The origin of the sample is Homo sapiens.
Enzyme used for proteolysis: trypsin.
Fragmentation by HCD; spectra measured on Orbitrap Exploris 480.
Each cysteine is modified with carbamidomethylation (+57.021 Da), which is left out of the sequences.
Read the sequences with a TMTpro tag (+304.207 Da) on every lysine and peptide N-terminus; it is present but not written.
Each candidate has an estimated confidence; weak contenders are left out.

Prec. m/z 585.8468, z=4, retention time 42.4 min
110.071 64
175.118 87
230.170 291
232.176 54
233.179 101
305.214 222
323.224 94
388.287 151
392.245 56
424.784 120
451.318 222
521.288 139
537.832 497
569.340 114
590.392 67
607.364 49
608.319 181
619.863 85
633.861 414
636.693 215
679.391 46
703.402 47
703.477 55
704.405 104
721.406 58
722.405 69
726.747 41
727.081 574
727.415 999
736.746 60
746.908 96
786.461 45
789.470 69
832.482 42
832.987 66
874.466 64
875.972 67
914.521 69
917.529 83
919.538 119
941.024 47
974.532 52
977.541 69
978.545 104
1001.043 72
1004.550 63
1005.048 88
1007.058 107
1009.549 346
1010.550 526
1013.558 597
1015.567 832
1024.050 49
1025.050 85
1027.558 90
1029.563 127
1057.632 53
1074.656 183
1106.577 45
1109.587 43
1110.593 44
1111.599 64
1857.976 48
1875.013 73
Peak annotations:
305.214 → cleaved tag
392.245 → b1
424.784 → y4++
451.318 → y1
521.288 → b2
537.832 → y6++
569.340 → b5++
590.392 → y2-NH3
607.364 → y10+++
608.319 → b3
633.861 → b6++
703.477 → y3-NH3
746.908 → b8++
1013.558 → int. PKEPEQ
1057.632 → y6-NH3
1074.656 → y6
Candidates, best first:
  SESPKEPEQLRK (near certain)
PTMs: only the fixed ones
Elemental formula: C84[13C]21H177N21[15N]6O31
Bond coverage: 7 of 11
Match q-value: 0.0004